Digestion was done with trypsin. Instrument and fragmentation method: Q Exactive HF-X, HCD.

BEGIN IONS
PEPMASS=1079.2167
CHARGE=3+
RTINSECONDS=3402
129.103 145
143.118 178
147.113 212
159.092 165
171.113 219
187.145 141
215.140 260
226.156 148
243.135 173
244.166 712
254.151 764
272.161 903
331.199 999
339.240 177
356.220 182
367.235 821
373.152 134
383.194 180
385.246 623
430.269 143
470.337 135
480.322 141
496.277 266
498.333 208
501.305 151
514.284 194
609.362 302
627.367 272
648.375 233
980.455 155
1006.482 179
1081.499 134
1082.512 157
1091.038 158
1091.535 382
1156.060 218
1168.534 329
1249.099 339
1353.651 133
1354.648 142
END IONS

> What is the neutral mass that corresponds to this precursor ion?
The value is 3234.628 Da, the product of (m/z − 1.00728) and 3.

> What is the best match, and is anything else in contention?
GLTLIELWEGLTVDDVQK[Carbamidomethyl]STGC[Carbamidomethyl]DFAVSPK, probable

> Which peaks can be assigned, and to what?
331.199	y3
272.161	b3
367.235	b4-H2O
254.151	b3-H2O
244.166	y2
385.246	b4
1091.535	y20^2 13C
1168.534	y11
609.362	b6-H2O
627.367	b6
215.140	internal-LT
648.375	y6
171.113	b2
147.113	y1
498.333	b5
356.220	internal-LIE
143.118	a2
243.135	internal-IE
159.092	Imm-W
1091.038	y20^2
1082.512	y20-NH3^2
980.455	y9
501.305	y5
226.156	y2-H2O
129.103	y1-H2O
430.269	y4
1354.648	y12 13C
480.322	b5-H2O
187.145	internal-LT-CO
470.337	a5
1081.499	y10
373.152	internal-WEG
1353.651	y12

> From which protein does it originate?
Succinyl-CoA:3-ketoacid coenzyme A transferase 1, mitochondrial (OXCT1, P55809), residues 483 to 511.

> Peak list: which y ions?
y1, y2, y3, y4, y5, y6, y9, y10, y11, y12 and y20.